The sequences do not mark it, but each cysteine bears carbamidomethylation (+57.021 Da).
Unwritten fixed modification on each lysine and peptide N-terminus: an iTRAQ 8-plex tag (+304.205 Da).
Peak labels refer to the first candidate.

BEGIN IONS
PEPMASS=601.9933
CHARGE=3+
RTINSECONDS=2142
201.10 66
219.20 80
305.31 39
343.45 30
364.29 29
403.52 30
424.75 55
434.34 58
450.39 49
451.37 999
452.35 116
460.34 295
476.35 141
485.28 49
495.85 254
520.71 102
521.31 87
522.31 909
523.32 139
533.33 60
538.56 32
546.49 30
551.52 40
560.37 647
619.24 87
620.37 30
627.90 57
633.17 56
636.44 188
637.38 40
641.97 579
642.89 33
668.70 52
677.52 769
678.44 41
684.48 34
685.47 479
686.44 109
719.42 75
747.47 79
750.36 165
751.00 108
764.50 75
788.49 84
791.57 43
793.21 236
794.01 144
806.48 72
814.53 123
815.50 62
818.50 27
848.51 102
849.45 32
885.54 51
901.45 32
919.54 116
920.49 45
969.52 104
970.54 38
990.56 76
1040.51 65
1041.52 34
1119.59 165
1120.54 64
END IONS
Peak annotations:
451.37	y1
522.31	y2
636.44	y3
764.50	y4
685.47	y10²⁺
533.33	b2
719.42	b4
806.48	b5
969.52	b6
485.28	b6²⁺
1040.51	b7
520.71	b7²⁺
641.97	b9²⁺
677.52	b10²⁺
747.47	y4-NH3
788.49	b5-H2O
476.35	b6-H2O²⁺
452.35	y1+i
523.32	y2+i
637.38	y3+i
970.54	b6+i
1041.52	b7+i
Proposed sequence: EVADSYAQNAK - confident, 99%
Elemental formula: C64[13C]14H126N20[15N]2O26 | Monoisotopic mass: 1802.9624 Da | Mass error: -2.4 ppm | Cleavages seen: 9 of 10 | Source protein: STING ER exit protein (Steep1, A0A0U1RS26) | Location: 173-183 | Order not shown by the fragments: A3-D4

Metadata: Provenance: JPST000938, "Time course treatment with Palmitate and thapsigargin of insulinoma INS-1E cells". Origin (species): Rattus rattus. The protease used was trypsin. Measured on LTQ Orbitrap Velos (CID). The fragment scans are low resolution (about ±0.5 m/z).